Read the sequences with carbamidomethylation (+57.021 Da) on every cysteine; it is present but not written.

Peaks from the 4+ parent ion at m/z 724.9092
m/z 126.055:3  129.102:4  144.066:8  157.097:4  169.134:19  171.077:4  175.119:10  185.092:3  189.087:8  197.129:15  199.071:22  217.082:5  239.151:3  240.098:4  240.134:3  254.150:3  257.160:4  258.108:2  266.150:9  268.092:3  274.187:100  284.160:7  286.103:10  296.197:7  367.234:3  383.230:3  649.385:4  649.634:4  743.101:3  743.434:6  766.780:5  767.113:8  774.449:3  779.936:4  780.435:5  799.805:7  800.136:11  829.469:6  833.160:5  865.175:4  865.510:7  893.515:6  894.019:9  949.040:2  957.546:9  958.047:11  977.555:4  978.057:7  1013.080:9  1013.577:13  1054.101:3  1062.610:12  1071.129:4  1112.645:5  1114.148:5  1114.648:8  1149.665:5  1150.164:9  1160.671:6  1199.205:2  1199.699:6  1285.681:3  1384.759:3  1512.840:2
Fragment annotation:
ion	m/z
y(1)+	175.12
y(2)+	274.19
y(12)++	779.94
y(13)++	829.47
y(14)++	893.52
y(15)++	957.55
y(18)++	1114.15
y(18)+++	743.10
y(19)++	1149.67
y(19)+++	766.78
y(20)++	1199.21
y(20)+++	799.81
y(22)+++	865.18
b(2)+	217.08
y(2)-NH3+	257.16
y(15)-NH3++	949.04
b(2)-H2O+	199.07
b(3)-H2O+	286.10
a(2)+	189.09
SP-CO internal	157.10
PV-CO internal	169.13
SP internal	185.09
PV internal	197.13
SPV-H2O internal	266.15
SPV internal	284.16
PVV internal	296.20
PVVA internal	367.23
SPVV internal	383.23
y(18)+++ isotope	743.43
y(19)+++ isotope	767.11
y(12)++ isotope	780.44
y(20)+++ isotope	800.14
y(22)+++ isotope	865.51
y(14)++ isotope	894.02
y(15)++ isotope	958.05
y(18)++ isotope	1114.65
y(19)++ isotope	1150.16
Assignment: DTSPVVASLLQKVSYKAKRWIHDVR
How sure: probable
Elemental formula: C131H214N38O36
Cleavages seen: 11 of 24
Taxon: Homo sapiens
Measured neutral mass: 2895.608 Da

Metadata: Biological source: Homo sapiens. The protease here was trypsin. Fragmentation by HCD.